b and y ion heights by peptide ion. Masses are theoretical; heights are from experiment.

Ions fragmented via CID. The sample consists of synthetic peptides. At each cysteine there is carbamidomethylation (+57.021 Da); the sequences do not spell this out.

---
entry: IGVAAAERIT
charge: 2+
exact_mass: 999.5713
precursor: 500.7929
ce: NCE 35
masses: [171.113,233.150,270.181,330.687,341.218,366.206,384.722,389.251,412.255,415.740,441.264,444.251,483.293,518.293,589.330,612.335,660.367,731.405,768.436,830.473,881.520,887.495]
heights: [8,8,21,2,23,2,77,17,37,24,97,9,77,49,100,11,90,87,51,9,29,14]
ann: ["b2","y2","b3","y6 2+","b4","y7 2+","b8 2+","y3","b5","y8 2+","b9 2+","y9 2+","b6","y4","y5","b7","y6","y7","b8","y8","b9","y9"]

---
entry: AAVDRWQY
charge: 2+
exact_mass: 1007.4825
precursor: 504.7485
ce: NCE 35
masses: [182.081,242.150,310.140,350.182,357.177,414.212,433.711,469.230,496.219,513.278,652.320,699.357,767.347,827.416,866.416]
heights: [41,10,12,3,6,95,63,5,100,14,9,32,38,95,29]
ann: ["y1","b3","y2","b6 2+","b4","b7 2+","y6 2+","y7 2+","y3","b5","y4","b6","y5","b7","y6"]

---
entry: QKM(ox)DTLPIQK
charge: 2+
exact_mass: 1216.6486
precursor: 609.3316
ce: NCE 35
masses: [485.308,545.302,699.440,814.467,961.502]
heights: [100,20,40,20,40]
ann: ["y4","y9 2+","y6","y7","y8"]

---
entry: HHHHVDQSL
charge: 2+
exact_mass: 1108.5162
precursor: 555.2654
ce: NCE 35
masses: [275.125,347.193,382.173,412.184,446.202,462.219,486.736,489.718,549.243,648.311,698.347,763.338,835.406,972.465]
heights: [52,19,20,31,100,11,69,98,15,40,35,32,67,4]
ann: ["b2","y3","b6 2+","b3","b7 2+","y4","y8 2+","b8 2+","b4","b5","y6","b6","y7","y8"]

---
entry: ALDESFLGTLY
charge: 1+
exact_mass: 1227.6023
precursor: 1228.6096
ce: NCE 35
masses: [516.230,566.318,663.298,713.387,776.383,800.419,833.404,934.452,1047.536]
heights: [5,10,14,10,36,2,12,50,100]
ann: ["b5","y5","b6","y6","b7","y7","b8","b9","b10"]

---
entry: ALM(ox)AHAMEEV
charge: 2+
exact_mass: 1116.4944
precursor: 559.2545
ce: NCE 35
masses: [185.128,247.129,332.164,358.158,371.672,376.171,436.194,467.194,500.715,507.212,523.736,540.260,611.297,715.308,742.337,786.345,871.380,933.380,1000.423]
heights: [1,4,2,5,1,4,7,5,100,1,1,3,3,2,19,3,29,6,24]
ann: ["b2","y2","b3","y6 2+","b7 2+","y3","b8 2+","y8 2+","b9 2+","y4","y9 2+","b5","b6","y6","b7","y7","b8","y8","b9"]

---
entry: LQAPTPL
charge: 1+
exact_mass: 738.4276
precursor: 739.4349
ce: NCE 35
masses: [229.155,242.150,313.187,330.202,410.240,427.255,498.292,511.287,608.340,626.351]
heights: [39,3,12,5,2,100,71,48,12,9]
ann: ["y2","b2","b3","y3","b4","y4","y5","b5","b6","y6"]